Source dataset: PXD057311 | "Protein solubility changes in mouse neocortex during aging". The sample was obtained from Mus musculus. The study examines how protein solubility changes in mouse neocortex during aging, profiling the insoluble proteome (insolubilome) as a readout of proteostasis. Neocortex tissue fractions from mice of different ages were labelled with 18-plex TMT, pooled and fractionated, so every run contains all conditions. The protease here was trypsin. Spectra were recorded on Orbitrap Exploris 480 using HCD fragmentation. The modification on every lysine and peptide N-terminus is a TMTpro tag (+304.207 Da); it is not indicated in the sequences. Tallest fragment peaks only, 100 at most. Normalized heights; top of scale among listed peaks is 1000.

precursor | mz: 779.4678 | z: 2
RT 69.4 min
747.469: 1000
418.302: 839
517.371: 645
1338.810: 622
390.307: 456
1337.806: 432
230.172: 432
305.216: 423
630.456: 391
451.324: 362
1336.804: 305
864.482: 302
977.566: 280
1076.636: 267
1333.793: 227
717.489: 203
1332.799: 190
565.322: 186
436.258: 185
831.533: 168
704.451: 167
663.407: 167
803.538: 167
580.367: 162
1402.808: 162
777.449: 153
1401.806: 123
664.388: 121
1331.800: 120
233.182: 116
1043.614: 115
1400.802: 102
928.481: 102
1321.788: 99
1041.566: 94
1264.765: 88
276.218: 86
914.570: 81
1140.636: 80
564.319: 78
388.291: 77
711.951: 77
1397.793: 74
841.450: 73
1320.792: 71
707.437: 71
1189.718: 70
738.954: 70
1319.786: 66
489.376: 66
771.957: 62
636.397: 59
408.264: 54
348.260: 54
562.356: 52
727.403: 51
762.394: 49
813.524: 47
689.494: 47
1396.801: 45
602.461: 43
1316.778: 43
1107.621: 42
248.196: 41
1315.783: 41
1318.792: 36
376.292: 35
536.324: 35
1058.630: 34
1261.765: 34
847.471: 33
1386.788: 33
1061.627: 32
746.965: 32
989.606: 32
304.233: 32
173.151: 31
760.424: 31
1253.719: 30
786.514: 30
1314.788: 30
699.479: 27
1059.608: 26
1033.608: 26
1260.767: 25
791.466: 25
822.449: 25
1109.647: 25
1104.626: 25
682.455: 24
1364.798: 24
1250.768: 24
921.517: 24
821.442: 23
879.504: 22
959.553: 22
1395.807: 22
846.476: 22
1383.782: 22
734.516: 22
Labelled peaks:
451.324,y1
580.367,y2
727.403,y3
841.450,y4
928.481,y5
1041.566,y6
1140.636,y7
418.302,b1
517.371,b2
630.456,b3
717.489,b4
831.533,b5
1107.621,b7
562.356,y2-H2O
663.407,y3-CH4SO
777.449,y4-CH4SO
864.482,y5-CH4SO
977.566,y6-CH4SO
1076.636,y7-CH4SO
699.479,b4-H2O
813.524,b5-H2O
914.570,b6-CH4SO
1043.614,b7-CH4SO
390.307,a1
489.376,a2
602.461,a3
689.494,a4
803.538,a5
747.469,prec-CH4SO(2+)
305.216,intact tag
Best candidate: IVLSNM[Oxidation]EK [confident]
Explained intensity: 54%
Cleavages seen: 7 of 7
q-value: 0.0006
Protein's organism: Mus musculus
Precursor neutral mass: 1556.921 Da